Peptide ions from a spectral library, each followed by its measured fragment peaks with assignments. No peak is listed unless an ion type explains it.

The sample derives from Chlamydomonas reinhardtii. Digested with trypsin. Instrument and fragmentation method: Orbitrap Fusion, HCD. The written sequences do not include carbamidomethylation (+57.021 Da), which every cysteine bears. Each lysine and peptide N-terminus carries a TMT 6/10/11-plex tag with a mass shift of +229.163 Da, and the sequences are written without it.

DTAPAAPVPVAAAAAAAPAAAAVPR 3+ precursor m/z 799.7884
<peaks>
169.1338	10 (int. PV-CO)
197.1280	11 (int. PV)
230.1707	11 (whole tag)
268.1663	27 (int. APV)
272.1720	6 (y2)
339.2037	16 (int. AAPV)
410.2411	9 (int. PVAAA)
481.2758	8 (int. PVAAAA)
517.2818	8 (b3)
685.3772	11 (b5)
752.4444	60 (y8)
756.4109	50 (b6)
823.4814	33 (y9)
853.4662	8 (b7)
894.5154	34 (y10)
924.5301	5 (a8)
952.5320	100 (b8)
965.5541	33 (y11)
1036.5925	23 (y12)
1107.6228	13 (y13)
1178.6560	9 (y14)
1249.7018	6 (y15)
</peaks>
Match probability: 0.99